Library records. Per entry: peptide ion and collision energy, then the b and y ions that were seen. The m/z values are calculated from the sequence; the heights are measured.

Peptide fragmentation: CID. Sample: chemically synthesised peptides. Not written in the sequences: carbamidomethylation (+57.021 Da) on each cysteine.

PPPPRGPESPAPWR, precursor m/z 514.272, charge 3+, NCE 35
175.119 21 y1
181.103 2 y2^2+
195.113 30 b2
229.629 5 y3^2+
265.148 2 y4^2+
273.163 6 b5^2+
292.166 1 b3
301.674 5 b6^2+
313.674 24 y5^2+
350.200 4 b7^2+
357.190 12 y6^2+
361.198 15 y2
389.218 6 b4
414.722 45 b8^2+
421.711 4 y7^2+
458.238 63 b9^2+
458.251 63 y3
470.238 17 y8^2+
498.749 22 y9^2+
506.764 42 b10^2+
529.288 15 y4
542.283 43 b11^2+
545.319 4 b5
576.799 19 y10^2+
590.809 9 b12^2+
602.341 9 b6
625.325 112 y11^2+
626.341 65 y5
673.852 999 y12^2+
683.849 19 b13^2+
699.394 4 b7
713.373 41 y6
722.378 576 y13^2+
828.436 8 b8
842.416 3 y7
915.468 3 b9
939.468 1 y8
996.490 6 y9
1012.521 1 b10
1083.558 1 b11

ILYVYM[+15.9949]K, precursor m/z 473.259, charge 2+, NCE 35
147.113 2 y1
227.175 248 b2
294.148 6 y2
360.175 28 y5^2+
390.239 49 b3
416.717 11 y6^2+
457.212 57 y3
489.307 18 b4
556.280 94 y4
652.370 5 b5
719.343 999 y5
799.406 16 b6
832.427 49 y6

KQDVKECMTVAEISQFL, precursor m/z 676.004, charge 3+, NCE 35
236.132 1 b4^2+
257.161 1 b2
279.170 89 y2
300.179 2 b5^2+
372.188 5 b3
407.229 14 y3
471.256 24 b4
494.261 55 y4
510.236 7 b8^2+
560.760 17 b9^2+
599.351 10 b5
607.345 38 y5
610.294 156 b10^2+
645.813 60 b11^2+
710.334 146 b12^2+
728.394 2 b6
736.388 15 y6
766.876 334 b13^2+
778.378 4 y13^2+
807.425 21 y7
810.392 91 b14^2+
827.913 6 y14^2+
874.421 999 b15^2+
885.426 6 y15^2+
888.424 5 b7
906.493 6 y8
947.956 330 b16^2+
1007.541 5 y9
1019.465 3 b8
1120.513 4 b9
1138.581 1 y10
1219.581 3 b10
1290.618 1 b11
1427.655 1 y12

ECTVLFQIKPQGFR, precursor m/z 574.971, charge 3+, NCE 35
175.119 1 y1
254.137 6 y4^2+
290.081 20 b2
302.664 68 y5^2+
322.187 1 y2
366.711 108 y6^2+
379.209 7 y3
391.128 7 b3
423.253 57 y7^2+
487.283 318 y8^2+
490.197 12 b4
507.267 7 y4
560.297 11 b9^2+
560.817 791 y9^2+
603.281 8 b5
604.320 132 y5
608.823 9 b10^2+
617.359 999 y10^2+
666.893 173 y11^2+
672.853 1 b11^2+
701.363 3 b12^2+
717.417 222 y12^2+
732.415 101 y6
750.349 6 b6
797.432 7 y13^2+
845.499 5 y7
878.408 4 b7
973.558 67 y8
991.492 5 b8

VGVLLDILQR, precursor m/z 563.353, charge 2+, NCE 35
175.119 54 y1
256.166 219 b3
303.178 342 y2
369.250 272 b4
379.232 6 y6^2+
416.262 314 y3
435.774 40 y7^2+
482.334 454 b5
485.308 182 y8^2+
513.819 35 y9^2+
529.346 203 y4
597.361 135 b6
644.373 999 y5
710.445 202 b7
757.457 952 y6
823.529 274 b8
870.541 522 y7
951.587 178 b9
969.609 32 y8
1026.631 51 y9